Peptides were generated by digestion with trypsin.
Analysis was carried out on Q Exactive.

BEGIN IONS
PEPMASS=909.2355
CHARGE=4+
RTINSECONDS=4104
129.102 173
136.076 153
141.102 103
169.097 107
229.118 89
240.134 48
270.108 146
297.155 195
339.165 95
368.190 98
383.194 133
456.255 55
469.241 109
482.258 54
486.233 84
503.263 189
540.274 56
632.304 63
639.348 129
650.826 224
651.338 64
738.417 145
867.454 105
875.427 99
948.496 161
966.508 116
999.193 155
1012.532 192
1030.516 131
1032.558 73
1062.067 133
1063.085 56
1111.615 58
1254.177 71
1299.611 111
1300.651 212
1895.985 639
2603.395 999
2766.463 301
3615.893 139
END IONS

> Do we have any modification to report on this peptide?
Reportable modification: yes; carbamidomethylation on C32.

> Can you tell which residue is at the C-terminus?
Lysine (K)

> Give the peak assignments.
y4 at 503.26, y5 +E at 632.30, y7 +KD at 875.43, y11 at 1300.65, y11^2 at 650.83, y17 at 1895.99, y17^2 at 948.50, y18^2 +K at 1012.53, y19^2 +V at 1062.07, y20^2 +V at 1111.62, y23^2 +GDI at 1254.18, y27^3 at 999.19, b2 +AP at 169.10, b3 +A at 240.13, b4 +Q at 368.19, b5 +T at 469.24, b6 +A at 540.27, b7 +V at 639.35, b8 +V at 738.42, b9 +E at 867.45, b10 +Y at 1030.52, b13 +PGD at 1299.61, y1-H2O at 129.10, y4-NH3 at 486.23, a2 at 141.10, internal VE at 229.12, internal PGD at 270.11, internal PAQ at 297.16, internal PGDI at 383.19, internal PGDIV at 482.26, imm Y at 136.08

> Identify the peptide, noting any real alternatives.
- APAQTAVVEYPGDIVVKPGQVLTPTQVKDEPC(+57.02)VK (high)